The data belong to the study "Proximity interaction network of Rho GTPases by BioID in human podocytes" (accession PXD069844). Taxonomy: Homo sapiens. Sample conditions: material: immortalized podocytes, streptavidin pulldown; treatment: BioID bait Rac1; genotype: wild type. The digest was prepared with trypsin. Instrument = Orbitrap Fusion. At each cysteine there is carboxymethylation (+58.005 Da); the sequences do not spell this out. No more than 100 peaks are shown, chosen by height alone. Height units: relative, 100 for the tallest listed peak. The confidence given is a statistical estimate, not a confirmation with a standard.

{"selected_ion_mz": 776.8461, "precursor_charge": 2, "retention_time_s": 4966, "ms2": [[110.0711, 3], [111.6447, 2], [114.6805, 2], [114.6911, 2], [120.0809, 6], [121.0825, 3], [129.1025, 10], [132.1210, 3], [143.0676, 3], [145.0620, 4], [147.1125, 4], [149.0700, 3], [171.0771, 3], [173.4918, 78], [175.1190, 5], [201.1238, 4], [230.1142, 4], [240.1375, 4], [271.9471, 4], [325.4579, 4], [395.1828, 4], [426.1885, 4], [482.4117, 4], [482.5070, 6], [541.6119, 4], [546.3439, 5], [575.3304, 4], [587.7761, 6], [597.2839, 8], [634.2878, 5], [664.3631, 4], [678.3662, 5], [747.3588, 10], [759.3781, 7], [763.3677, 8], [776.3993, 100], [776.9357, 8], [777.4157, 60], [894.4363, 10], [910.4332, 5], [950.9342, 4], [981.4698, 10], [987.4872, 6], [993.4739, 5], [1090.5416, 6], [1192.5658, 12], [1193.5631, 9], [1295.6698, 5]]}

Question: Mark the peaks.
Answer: [(1192.5658, "y10"), (747.3588, "y6"), (981.4698, "y8"), (894.4363, "y7"), (1193.5631, "y10 M+1"), (120.0809, "Imm-F"), (587.7761, "y10-18^2"), (175.1190, "y1"), (634.2878, "y5"), (145.0620, "b2")]

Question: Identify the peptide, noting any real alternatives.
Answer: GSESPNSFLDQESR
Est. probability: 0.99